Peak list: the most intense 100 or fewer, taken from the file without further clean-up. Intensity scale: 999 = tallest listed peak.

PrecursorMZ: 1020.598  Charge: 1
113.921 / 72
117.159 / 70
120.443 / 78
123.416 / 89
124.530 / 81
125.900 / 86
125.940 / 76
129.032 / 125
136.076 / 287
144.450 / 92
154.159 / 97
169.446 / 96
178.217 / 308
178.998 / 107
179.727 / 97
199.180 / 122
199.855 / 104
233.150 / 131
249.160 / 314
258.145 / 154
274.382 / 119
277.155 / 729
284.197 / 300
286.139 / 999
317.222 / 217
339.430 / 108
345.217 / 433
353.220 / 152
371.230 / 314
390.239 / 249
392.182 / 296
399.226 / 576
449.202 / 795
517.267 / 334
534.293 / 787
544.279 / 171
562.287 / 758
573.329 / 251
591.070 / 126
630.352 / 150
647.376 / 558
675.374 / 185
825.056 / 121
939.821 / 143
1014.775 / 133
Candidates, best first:
#1 IYLDGIITI (almost certain)
Modified residues: none; Theoretical neutral mass: 1019.5903 Da; Bond coverage: 5 of 8; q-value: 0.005
Peak labels: 136.076 -> Imm-Y; 233.150 -> y2+; 249.160 -> a2+; 277.155 -> b2+; 284.197 -> GII internal; 286.139 -> LDG internal; 390.239 -> b3+; 392.182 -> YLD internal; 399.226 -> LDGI internal; 449.202 -> YLDG internal; 534.293 -> a5+; 544.279 -> b5-H2O+; 562.287 -> b5+; 647.376 -> a6+; 675.374 -> b6+

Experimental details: Species: Homo sapiens. Conditions of this sample: extract: HLA-I bound peptides (immunoprecipitation). A protease was not used on the sample before the peptides were measured. Instrument = Orbitrap Fusion Lumos; fragmentation = HCD.